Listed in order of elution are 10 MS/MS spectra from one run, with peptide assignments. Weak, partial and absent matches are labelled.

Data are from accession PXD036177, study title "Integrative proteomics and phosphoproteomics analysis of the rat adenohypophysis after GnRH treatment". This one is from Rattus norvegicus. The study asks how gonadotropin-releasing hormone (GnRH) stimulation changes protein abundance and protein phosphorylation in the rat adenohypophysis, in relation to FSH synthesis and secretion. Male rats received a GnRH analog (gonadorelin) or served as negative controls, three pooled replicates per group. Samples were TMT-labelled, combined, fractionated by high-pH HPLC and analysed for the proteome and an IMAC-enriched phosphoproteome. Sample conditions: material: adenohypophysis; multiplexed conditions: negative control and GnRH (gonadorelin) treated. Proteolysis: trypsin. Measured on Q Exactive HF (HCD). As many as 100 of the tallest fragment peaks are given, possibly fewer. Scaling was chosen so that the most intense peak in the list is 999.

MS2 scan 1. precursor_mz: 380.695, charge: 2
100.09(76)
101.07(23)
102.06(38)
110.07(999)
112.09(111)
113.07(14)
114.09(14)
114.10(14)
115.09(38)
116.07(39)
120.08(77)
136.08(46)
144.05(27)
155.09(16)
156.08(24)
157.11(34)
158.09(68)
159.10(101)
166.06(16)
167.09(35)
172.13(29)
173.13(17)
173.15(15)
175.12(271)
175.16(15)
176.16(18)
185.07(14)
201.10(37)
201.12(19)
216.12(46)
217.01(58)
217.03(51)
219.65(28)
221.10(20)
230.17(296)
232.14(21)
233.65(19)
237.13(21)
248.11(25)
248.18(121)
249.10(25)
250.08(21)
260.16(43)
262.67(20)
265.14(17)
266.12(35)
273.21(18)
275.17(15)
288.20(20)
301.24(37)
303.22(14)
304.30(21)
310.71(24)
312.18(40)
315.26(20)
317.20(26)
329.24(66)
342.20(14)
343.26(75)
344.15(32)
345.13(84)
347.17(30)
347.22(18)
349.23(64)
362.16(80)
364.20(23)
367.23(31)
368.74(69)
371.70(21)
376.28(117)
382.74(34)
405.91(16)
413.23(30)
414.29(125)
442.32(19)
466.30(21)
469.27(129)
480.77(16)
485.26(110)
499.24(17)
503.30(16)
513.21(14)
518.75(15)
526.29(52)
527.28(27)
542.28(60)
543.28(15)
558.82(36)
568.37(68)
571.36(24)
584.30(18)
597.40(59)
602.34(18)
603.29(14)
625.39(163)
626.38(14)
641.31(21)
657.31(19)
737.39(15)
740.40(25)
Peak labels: none made
Top hit: none found

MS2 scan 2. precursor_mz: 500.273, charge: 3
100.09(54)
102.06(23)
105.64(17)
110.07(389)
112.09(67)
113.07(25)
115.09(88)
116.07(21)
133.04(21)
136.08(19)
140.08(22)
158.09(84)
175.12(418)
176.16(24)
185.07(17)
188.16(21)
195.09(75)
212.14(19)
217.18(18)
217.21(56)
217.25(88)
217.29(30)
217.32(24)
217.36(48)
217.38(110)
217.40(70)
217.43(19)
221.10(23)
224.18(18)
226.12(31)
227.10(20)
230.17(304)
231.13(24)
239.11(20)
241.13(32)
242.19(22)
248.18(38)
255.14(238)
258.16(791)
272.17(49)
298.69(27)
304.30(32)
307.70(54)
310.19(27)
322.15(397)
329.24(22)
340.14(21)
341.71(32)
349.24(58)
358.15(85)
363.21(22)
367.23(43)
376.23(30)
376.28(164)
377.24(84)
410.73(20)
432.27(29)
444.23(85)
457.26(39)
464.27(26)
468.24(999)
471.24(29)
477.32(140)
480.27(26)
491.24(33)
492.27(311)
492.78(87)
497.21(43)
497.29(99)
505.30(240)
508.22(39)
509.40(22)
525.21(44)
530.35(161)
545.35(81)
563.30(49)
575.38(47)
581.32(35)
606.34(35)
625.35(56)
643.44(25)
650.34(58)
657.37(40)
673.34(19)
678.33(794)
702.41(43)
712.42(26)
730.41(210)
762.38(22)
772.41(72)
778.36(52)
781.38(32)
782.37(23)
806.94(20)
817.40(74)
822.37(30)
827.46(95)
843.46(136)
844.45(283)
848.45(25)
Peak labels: {"175.12": "y(1) +R", "272.17": "y(2) +P", "457.26": "y(4) +GQ", "657.37": "y(6) +SL", "817.40": "y(7) +C(cam)", "432.27": "b(2) +(tmt)-TT", "545.35": "b(3) +L", "341.71": "b(4)^2 +H", "158.09": "y(1)-NH3", "255.14": "y(2)-NH3", "110.07": "Imm-H", "112.09": "Imm-R-NH3", "133.04": "Imm-C(cam)", "230.17": "tag ion"}
Top hit: (tmt)-TTLHC(cam)SLGQPR (40%)

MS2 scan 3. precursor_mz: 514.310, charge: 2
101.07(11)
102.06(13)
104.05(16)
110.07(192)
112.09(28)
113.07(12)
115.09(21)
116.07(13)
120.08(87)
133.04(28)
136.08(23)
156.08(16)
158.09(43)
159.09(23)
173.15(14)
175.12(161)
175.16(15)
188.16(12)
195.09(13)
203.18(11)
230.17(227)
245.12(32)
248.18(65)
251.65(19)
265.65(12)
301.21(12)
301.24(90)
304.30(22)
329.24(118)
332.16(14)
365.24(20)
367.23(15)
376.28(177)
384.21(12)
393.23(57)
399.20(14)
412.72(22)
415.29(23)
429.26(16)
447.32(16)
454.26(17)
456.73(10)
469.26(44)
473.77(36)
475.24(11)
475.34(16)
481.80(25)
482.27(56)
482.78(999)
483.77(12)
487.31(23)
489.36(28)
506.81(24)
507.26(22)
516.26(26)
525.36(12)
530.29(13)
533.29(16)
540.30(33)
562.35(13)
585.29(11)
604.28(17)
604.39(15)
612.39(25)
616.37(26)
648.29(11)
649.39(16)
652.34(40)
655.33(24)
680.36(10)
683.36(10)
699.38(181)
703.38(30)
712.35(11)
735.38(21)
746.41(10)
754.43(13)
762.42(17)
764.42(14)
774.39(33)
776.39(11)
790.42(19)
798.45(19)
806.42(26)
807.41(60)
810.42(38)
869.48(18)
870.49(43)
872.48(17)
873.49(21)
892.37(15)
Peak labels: {"175.12": "y(1) +R", "699.38": "y(7)", "329.24": "b(1) +(tmt)-V", "525.36": "b(3) +PV", "612.39": "b(4) +S", "158.09": "y(1)-NH3", "399.20": "y(4)-NH3", "301.24": "a(1)", "112.09": "Imm-R-NH3", "230.17": "tag ion"}
Top hit: (tmt)-VPVSPSGR (45%)

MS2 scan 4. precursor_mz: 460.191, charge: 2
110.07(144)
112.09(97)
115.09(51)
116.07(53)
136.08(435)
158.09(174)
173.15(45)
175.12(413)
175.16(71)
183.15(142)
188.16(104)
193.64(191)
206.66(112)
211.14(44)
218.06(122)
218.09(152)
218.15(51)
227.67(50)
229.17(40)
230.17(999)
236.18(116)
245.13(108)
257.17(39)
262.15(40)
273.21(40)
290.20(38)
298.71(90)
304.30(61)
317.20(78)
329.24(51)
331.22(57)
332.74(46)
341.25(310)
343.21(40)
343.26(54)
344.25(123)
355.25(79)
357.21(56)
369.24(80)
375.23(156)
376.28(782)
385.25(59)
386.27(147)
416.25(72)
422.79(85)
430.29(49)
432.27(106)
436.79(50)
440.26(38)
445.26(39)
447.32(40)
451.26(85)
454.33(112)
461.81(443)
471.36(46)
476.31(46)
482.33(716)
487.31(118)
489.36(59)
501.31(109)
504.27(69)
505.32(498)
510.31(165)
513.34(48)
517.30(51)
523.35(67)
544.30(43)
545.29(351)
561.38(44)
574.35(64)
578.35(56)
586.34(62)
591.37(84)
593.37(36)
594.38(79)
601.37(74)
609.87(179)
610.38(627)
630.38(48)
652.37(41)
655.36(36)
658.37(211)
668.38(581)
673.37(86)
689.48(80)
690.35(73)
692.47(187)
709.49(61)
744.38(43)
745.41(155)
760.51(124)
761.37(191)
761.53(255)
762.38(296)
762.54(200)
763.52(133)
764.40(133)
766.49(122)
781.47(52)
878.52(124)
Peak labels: none made
Top hit: unknown

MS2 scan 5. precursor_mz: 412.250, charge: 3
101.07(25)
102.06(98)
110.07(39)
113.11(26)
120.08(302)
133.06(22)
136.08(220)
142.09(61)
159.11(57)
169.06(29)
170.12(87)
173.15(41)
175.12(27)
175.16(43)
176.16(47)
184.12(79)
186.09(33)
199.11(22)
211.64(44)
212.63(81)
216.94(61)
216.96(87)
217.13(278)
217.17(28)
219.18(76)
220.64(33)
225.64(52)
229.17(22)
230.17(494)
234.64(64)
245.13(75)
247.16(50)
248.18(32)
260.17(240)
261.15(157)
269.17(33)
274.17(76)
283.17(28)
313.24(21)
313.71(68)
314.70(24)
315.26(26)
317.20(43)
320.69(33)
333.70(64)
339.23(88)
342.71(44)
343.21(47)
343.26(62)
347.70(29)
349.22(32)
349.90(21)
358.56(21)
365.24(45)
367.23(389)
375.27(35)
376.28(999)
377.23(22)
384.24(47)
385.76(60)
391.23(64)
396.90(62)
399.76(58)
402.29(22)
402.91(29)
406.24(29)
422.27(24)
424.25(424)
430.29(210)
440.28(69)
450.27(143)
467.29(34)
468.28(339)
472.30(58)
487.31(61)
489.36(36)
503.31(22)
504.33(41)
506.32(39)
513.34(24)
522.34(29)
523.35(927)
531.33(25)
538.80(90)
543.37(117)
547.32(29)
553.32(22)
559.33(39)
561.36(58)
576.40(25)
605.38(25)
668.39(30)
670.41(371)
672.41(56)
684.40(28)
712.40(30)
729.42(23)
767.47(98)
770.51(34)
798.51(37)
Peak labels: none made
Top hit: unassigned

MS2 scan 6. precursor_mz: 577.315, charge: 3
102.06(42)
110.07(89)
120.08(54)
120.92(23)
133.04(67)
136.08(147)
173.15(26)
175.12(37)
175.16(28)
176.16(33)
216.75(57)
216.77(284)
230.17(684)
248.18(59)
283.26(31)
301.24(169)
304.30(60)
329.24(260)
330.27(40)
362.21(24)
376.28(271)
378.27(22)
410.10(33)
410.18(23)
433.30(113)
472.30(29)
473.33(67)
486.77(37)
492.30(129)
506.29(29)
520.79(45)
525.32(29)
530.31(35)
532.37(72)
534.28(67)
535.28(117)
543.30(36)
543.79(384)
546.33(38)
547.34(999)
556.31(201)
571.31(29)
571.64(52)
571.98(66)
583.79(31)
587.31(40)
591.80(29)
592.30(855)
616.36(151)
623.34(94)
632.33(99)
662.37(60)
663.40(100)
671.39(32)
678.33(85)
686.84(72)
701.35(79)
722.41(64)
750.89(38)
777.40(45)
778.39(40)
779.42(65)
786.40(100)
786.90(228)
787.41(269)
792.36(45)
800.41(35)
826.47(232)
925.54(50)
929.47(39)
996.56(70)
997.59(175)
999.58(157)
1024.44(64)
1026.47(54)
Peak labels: none made
Top hit: not identified

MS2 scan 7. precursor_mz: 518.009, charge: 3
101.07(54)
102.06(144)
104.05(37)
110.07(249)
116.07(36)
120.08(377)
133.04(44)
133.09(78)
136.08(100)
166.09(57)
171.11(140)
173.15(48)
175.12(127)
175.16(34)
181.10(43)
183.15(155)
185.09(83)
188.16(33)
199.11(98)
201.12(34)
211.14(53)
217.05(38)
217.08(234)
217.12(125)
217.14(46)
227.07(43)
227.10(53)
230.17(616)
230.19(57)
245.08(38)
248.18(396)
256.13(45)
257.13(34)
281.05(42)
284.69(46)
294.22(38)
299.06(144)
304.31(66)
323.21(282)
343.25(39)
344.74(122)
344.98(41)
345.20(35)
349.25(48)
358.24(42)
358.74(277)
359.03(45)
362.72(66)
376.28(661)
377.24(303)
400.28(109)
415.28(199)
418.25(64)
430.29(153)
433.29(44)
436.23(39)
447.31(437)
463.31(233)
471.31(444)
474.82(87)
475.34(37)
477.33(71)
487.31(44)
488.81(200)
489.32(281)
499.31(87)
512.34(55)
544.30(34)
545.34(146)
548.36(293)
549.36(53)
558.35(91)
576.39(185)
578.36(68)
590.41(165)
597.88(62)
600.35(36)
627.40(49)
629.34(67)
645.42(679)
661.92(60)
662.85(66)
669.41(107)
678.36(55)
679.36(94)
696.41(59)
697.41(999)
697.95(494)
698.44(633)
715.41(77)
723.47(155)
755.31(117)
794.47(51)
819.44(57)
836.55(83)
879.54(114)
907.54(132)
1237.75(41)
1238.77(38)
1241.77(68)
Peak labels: {"376.28": "y(1) +K(tmt)", "463.31": "y(2) +S", "576.39": "y(3) +L", "723.47": "y(4) +F", "836.55": "y(5) +L", "294.22": "b(1)^2 +(tmt)-K(tmt)", "358.74": "b(2)^2 +E", "415.28": "b(3)^2 +L", "488.81": "b(4)^2 +F", "512.34": "parent-NH3^3", "102.06": "Imm-E", "120.08": "Imm-F", "230.17": "tag ion"}
Top hit: (tmt)-K(tmt)ELFLSK(tmt) (90%)
Modifications: a TMT 6/10/11-plex tag on the N-terminus, a TMT 6/10/11-plex tag on K1 and a TMT 6/10/11-plex tag on K7
Calculated mass: 1551.0005 Da
Explained intensity: 23%

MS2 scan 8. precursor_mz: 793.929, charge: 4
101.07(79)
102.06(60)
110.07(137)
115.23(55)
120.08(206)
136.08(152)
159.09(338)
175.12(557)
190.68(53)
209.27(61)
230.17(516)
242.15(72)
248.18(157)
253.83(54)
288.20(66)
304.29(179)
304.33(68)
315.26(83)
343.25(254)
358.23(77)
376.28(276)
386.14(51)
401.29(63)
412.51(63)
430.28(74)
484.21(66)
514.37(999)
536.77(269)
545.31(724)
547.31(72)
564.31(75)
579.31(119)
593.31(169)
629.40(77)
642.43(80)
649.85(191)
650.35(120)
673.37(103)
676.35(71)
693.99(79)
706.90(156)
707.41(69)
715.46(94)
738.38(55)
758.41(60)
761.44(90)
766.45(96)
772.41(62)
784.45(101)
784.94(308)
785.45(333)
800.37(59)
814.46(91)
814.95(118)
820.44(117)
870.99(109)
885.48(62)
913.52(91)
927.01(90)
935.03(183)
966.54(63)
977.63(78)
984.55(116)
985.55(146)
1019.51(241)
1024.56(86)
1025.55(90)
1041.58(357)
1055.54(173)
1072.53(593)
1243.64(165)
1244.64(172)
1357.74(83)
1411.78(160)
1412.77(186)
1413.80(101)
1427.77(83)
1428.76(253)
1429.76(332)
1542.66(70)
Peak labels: {"175.12": "y(1) +R", "545.31": "y(4) +LQE", "1055.54": "y(9)", "706.90": "y(10)^2 +K(tmt)", "814.46": "y(12)^2 +SQ", "870.99": "y(13)^2 +L", "935.03": "y(14)^2 +Q", "984.55": "y(15)^2 +V", "547.31": "b(3) +(tmt)-AVM(ox)", "676.35": "b(4) +E", "1019.51": "b(8)", "101.07": "Imm-Q", "102.06": "Imm-E", "159.09": "Imm-W", "230.17": "tag ion", "814.95": "y(12)^2 M+1"}
Top hit: (tmt)-AVM(ox)EQSGAWVQLSQK(tmt)PEGINLQER (90%)
Modifications: a TMT 6/10/11-plex tag on the N-terminus, oxidation on M3 and a TMT 6/10/11-plex tag on K15
Calculated mass: 3171.6752 Da
Explained intensity: 28%
Another precursor seems to contribute: (tmt)-LSDQFHDILIR (2+), giving y(2) 288.20, y(3) 401.29, y(4) 514.37, y(5) 629.40, b(4) 673.37, y(6) 766.45, b(5) 820.44, y(7) 913.52, b(7) 1072.53, y(10) 1243.64, b(10) 1411.78

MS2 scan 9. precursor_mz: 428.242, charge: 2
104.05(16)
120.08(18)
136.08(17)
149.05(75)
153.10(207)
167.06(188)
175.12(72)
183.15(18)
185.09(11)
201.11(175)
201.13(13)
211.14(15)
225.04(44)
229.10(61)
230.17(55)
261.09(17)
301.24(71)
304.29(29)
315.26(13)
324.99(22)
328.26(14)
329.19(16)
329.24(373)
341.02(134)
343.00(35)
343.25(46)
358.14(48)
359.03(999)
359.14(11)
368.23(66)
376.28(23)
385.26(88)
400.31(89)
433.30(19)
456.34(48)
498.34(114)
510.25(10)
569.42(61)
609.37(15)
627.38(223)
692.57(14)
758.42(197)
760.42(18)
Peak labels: {"175.12": "y(1) +R", "385.26": "y(3) +PL", "498.34": "y(4) +L", "358.14": "b(3) +(ac)-MPS", "368.23": "y(3)-NH3", "104.05": "Imm-M"}
Top hit: (ac)-MPSLPLR (30%)

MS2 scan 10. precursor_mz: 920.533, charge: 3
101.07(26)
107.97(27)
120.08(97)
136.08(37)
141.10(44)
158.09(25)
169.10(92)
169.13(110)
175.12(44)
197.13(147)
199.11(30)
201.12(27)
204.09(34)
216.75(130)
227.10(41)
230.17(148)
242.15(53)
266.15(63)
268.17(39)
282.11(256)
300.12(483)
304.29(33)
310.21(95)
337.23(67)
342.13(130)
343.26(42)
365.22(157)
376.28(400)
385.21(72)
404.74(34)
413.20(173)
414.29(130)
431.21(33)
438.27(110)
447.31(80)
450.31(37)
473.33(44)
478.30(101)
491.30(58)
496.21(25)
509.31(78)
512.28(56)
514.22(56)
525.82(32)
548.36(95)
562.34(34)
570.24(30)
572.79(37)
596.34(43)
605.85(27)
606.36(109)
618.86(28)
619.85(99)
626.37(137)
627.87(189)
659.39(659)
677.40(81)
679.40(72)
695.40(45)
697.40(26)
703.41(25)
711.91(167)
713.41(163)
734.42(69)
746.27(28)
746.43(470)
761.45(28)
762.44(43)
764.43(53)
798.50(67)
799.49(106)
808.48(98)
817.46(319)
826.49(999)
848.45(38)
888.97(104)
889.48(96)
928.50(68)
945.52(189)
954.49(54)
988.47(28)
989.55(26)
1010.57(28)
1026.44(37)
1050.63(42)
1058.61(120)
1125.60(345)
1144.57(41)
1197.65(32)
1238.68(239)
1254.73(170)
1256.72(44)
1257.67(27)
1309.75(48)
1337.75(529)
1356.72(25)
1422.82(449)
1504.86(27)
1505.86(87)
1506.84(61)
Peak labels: {"376.28": "y(1) +K(tmt)", "491.30": "y(2) +D", "562.34": "y(3) +A", "659.39": "y(4) +P", "746.43": "y(5) +S", "817.46": "y(6) +A", "945.52": "y(7) +Q", "1058.61": "y(8) +L", "1254.73": "y(10) +PV", "627.87": "y(10)^2", "1422.82": "y(12) +PA", "711.91": "y(12)^2", "761.45": "y(13)^2 +V", "343.26": "b(1) +(tmt)-L", "414.29": "b(2) +A", "626.37": "b(4) +PD", "713.41": "b(5) +S", "826.49": "b(6) +L", "1010.57": "b(8) +PS", "1125.60": "b(9) +D", "1238.68": "b(10) +L", "1337.75": "b(11) +V", "1505.86": "b(13) +PA", "928.50": "y(7)-NH3", "618.86": "y(10)-H2O^2", "1504.86": "y(13)-NH3", "695.40": "b(5)-H2O", "808.48": "b(6)-H2O", "798.50": "a(6)", "141.10": "internal AP-CO", "169.10": "internal AP", "169.13": "internal VP-CO", "197.13": "internal VP", "201.12": "internal SL", "242.15": "internal LQ", "266.15": "internal PAP", "268.17": "internal VPA", "282.11": "internal PDS-H2O", "300.12": "internal PDS", "310.21": "internal LVP", "365.22": "internal VPAP", "385.21": "internal SLPS", "413.20": "internal PDSL", "438.27": "internal PVLQ", "478.30": "internal PAPVL", "509.31": "internal PVLQA", "512.28": "internal PSDLV", "596.34": "internal PVLQAS", "606.36": "internal PAPVLQ", "101.07": "Imm-Q", "230.17": "tag ion"}
Top hit: (tmt)-LAPDSLPSDLVPAPVLQASPADK(tmt) (90%)
Modifications: a TMT 6/10/11-plex tag on the N-terminus and a TMT 6/10/11-plex tag on K23
Calculated mass: 2758.5522 Da
Explained intensity: 78%